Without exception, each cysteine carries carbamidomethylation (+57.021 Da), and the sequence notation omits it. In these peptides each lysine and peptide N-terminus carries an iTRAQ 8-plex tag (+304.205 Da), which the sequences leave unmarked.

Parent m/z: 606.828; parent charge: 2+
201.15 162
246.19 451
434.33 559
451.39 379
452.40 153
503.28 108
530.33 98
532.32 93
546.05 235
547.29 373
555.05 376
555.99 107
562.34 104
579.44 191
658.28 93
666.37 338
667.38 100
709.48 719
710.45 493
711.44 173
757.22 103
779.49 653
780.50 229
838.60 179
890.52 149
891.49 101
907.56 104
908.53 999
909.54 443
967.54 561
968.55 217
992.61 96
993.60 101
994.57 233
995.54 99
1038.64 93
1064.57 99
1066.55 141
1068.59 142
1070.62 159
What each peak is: 246.19 [y2 +AR], 503.28 [y4 +QE], 666.37 [y5 +Y], 779.49 [y6 +L], 434.33 [b1 +E], 547.29 [b2 +L], 838.60 [b4 +YQ], 967.54 [b5 +E], 1038.64 [b6 +A], 530.33 [b2-NH3], 667.38 [y5 13C], 780.50 [y6 13C], 968.55 [b5 13C]
First choice: ELYQEAR (prob. 99%)
Mods: only the fixed ones
Theoretical neutral mass: 1211.6453 Da
Matched intensity: 39%
Backbone bonds with an ion: 6 of 6
Neutral mass: 1211.641 Da
Order not shown by the fragments: none

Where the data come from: Organism of origin: Rattus rattus. Sample details: material: INS-1E insulinoma cells; strain: INS-1E. Proteolysis: trypsin. Acquired on LTQ Orbitrap Velos with CID. Fragment masses are of low resolution, good to about 0.5 m/z.